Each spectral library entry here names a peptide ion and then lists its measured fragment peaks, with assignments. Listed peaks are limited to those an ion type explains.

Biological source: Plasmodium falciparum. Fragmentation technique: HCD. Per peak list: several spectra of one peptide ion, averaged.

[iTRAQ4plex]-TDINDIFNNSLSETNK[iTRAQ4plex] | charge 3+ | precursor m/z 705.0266
145.1094 (312) "whole tag"
173.1298 (62) "internal SL-CO"
183.1142 (69) "internal SL-H2O"
184.0732 (140) "internal NS-H2O"
200.1409 (84) "internal IN-CO"
201.1250 (84) "internal SL"
202.0839 (91) "internal NS"
216.0998 (52) "internal TN"
228.1360 (105) "internal IN"
229.0947 (210) "internal NN"
230.0788 (99) "internal ND"
246.1583 (59) "b1"
262.1204 (90) "internal FN"
291.2170 (991) "y1"
316.1280 (46) "internal NNS"
361.1867 (284) "b2"
388.2349 (98) "y2-NH3"
405.2606 (307) "y2"
474.2714 (132) "b3"
506.3101 (245) "y3"
588.3163 (132) "b4"
617.3434 (47) "y4-H2O"
635.3535 (88) "y4"
703.3440 (1000) "b5"
722.3862 (312) "y5"
816.4299 (253) "b6"
835.4714 (97) "y6"
963.4976 (58) "b7"
Estimated confidence: confident, 99%